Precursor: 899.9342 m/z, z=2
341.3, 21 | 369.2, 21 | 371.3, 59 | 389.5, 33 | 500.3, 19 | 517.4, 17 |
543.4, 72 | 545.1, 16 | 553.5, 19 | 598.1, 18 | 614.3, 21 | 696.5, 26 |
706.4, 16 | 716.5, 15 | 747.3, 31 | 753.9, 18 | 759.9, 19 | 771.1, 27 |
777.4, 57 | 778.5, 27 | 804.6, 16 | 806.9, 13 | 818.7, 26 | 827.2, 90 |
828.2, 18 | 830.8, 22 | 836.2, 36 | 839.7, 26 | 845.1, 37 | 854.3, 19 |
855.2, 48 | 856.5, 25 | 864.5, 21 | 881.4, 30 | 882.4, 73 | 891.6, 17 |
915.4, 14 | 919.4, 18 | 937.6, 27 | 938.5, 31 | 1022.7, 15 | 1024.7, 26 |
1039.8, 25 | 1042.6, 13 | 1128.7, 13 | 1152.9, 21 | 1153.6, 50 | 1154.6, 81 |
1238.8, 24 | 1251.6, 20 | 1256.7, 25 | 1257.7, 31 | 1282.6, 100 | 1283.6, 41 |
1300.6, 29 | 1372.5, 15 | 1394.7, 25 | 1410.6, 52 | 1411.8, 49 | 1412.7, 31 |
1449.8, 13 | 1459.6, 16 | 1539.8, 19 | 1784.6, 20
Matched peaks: y3 or b7++ at 389.5 | y4-NH3 at 500.3 | y4 at 517.4 | b5 at 543.4 | b6 at 614.3 | b7 at 777.4 | b7 13C at 778.5 | b14++ at 827.2 | y14++ at 856.5 | b8-H2O at 919.4 | b8 at 937.6 | y8 at 1022.7 | b9 at 1024.7 | b10 at 1153.6 | y10 at 1256.7 | b11 at 1282.6 | b11 13C at 1283.6 | b12 at 1410.6 | b13 at 1539.8
Potential peptides: {"SALRDAYC(cam)SEEKELK": "almost certain"}
Modified residues: carbamidomethylation on C8
Chemical formula: C75H123N21O28S
Precursor mass error: -1.6 ppm
Intensity explained: 38%
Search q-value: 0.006
Source protein: Microtubule-associated protein 1B (Map1b, P14873)
Residues: 1217-1231

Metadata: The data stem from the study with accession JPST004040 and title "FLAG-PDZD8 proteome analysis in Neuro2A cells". Source organism: Mus musculus. Sample details: strain: Neuro2A; material: cells; extract: anti-FLAG immunoprecipitate, SDS-PAGE gel. Proteins were cut into peptides with trypsin. Instrument: LTQ Orbitrap. Fragments were measured at unit resolution, so match them within 0.5 m/z.